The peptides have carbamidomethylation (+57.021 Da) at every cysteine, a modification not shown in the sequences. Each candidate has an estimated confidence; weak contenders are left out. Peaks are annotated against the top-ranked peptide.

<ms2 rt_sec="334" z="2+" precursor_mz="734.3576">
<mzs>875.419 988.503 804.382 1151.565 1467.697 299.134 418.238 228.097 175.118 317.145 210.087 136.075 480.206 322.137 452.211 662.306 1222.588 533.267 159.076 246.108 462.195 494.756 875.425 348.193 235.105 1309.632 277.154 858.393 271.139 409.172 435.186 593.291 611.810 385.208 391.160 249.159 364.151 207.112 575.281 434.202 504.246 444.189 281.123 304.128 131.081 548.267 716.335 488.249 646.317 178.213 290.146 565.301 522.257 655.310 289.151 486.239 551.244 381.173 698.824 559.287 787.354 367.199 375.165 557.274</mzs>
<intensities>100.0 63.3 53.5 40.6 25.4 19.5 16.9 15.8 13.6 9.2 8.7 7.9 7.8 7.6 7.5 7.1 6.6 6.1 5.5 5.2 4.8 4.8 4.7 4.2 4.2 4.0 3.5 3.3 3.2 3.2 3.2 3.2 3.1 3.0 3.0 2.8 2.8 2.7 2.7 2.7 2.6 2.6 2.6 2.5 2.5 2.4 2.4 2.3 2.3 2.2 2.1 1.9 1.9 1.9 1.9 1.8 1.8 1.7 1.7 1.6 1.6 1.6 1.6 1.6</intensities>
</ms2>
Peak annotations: 175.118 y1 +R | 290.146 y2 +D | 418.238 y3 +K | 533.267 y4 +D | 662.306 y5 +E | 804.382 y7 +AA | 875.419 y8 +A | 988.503 y9 +L | 494.756 y9++ | 1151.565 y10 +Y | 1222.588 y11 +A | 611.810 y11++ | 1309.632 y12 +S | 159.076 b2 +AS | 246.108 b3 +S | 317.145 b4 +A | 480.206 b5 +Y | 593.291 b6 +L | 787.354 y7-NH3 | 858.393 y8-NH3 | 486.239 y9-NH3++ | 228.097 b3-H2O | 299.134 b4-H2O | 462.195 b5-H2O | 575.281 b6-H2O | 646.317 b7-H2O | 131.081 a2 | 289.151 a4 | 452.211 a5 | 1467.697 precursor | 207.112 int. AY-CO | 235.105 int. AY | 249.159 int. YL-CO | 277.154 int. YL | 304.128 int. SAY-H2O | 322.137 int. SAY | 348.193 int. AYL | 409.172 int. SSAY | 136.075 immonium Y
Top candidate: ASSAYLAAAEDKDR
Est. probability: 0.99
Other candidates: none
Modifications: none
Molecular formula: C61H98N18O24
Theoretical neutral mass: 1466.7001 Da
Precursor error: +0.3 ppm
Share of listed intensity explained: 88%
Backbone bonds with an ion: 11 of 13
Measured neutral mass: 1466.701 Da
Order not shown by the fragments: A1-S2

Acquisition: The digesting enzyme was trypsin. Instrument for these spectra: Orbitrap Fusion Lumos.